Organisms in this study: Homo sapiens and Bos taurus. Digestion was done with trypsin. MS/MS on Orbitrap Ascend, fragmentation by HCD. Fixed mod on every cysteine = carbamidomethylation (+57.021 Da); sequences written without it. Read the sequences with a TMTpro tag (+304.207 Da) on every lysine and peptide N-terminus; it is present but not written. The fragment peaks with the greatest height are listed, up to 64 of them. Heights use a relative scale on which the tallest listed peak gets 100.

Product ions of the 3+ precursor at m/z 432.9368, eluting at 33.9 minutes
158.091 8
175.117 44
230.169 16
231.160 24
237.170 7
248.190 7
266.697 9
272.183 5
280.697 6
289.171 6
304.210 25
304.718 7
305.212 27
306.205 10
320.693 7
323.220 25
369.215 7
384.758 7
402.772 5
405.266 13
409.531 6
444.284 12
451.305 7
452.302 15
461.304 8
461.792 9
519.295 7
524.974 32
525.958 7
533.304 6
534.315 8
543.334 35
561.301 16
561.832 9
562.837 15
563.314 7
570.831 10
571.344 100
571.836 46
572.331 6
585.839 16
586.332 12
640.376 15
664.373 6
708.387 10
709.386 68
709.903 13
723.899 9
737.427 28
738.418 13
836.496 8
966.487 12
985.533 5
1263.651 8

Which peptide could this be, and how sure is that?
RVPPPALSR - near certain

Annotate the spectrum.
y1 = 175.117, y5 = 543.334, y7 = 737.427, whole tag = 305.212, b1^2+ = 231.160, y6 = 640.376, b6^2+ = 461.792, y8 = 836.496, y1-NH3 = 158.091, internal PPPALS = 563.314, y7^2+ = 369.215, y6^2+ = 320.693, b2^2+ = 280.697, b2-NH3^2+ = 272.183

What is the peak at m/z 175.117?
It is y1 at m/z 175.117: the last residue (R), charge 1+.